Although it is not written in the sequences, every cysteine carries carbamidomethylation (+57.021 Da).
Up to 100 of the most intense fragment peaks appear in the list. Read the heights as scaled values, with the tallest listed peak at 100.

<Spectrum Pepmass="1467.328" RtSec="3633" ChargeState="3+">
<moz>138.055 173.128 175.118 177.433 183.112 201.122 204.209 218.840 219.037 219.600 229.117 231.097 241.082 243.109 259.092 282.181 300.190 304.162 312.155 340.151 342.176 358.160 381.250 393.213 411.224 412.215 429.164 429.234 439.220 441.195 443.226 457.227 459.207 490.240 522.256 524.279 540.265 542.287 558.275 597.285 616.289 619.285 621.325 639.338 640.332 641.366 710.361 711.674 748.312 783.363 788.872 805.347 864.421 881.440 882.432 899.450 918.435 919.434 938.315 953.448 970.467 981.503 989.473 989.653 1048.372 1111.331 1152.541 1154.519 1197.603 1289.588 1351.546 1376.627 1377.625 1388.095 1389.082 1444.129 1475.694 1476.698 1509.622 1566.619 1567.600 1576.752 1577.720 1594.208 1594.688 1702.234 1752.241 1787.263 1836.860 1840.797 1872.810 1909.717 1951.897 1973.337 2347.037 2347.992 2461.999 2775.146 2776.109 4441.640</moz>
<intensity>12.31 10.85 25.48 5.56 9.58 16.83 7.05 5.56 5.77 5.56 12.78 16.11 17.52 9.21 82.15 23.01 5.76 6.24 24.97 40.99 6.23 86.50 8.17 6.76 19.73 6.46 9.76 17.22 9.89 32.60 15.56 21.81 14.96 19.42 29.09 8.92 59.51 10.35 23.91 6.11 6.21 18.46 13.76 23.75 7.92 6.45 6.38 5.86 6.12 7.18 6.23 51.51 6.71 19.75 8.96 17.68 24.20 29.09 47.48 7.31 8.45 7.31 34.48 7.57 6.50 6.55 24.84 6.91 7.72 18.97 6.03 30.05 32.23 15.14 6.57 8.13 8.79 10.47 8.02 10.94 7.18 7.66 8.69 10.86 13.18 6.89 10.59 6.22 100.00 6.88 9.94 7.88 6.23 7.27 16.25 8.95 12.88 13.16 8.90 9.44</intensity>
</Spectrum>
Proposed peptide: EEVVTVGNAVSEGLNQPTDDSCFDPYTVSHYAIGEEWER 99%
Modifications: only the fixed ones
Calculated monoisotopic mass: 4398.9499 Da
Explained intensity: 61%
Source protein: Fibronectin (Fn1, P11276)
Taxon: Mus musculus
Peak labels: y1 = 175.12; y2 = 304.16; y3 = 490.24; y4 = 619.29; y5 = 748.31; y6 = 805.35; y7 = 918.44; y8 = 989.47; y9 = 1152.54; y10 = 1289.59; y11 = 1376.63; y12 = 1475.69; y13 = 1576.75; y13++ = 788.87; y15 = 1836.86; y16 = 1951.90; b2 = 259.09; b3 = 358.16; b4 = 457.23; b5 = 558.28; b9 = 899.45; b2-H2O = 241.08; b3-H2O = 340.15; b4-H2O = 439.22; b5-H2O = 540.27; b6-H2O = 639.34; b9-H2O = 881.44; b9-NH3 = 882.43; b10-NH3 = 981.50; a2 = 231.10; a4 = 429.23; internal VT-CO = 173.13; internal VT-H2O = 183.11; internal VT = 201.12; internal EV = 229.12; internal NQ = 243.11; internal VVT-H2O = 282.18; internal VVT = 300.19; internal VGNA = 342.18; internal PTDD = 429.16; y11 13C = 1377.63; y12 13C = 1476.70

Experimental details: The sample comes from Mus musculus. Cleavage enzyme: trypsin. Fragmentation: HCD; instrument: Q Exactive.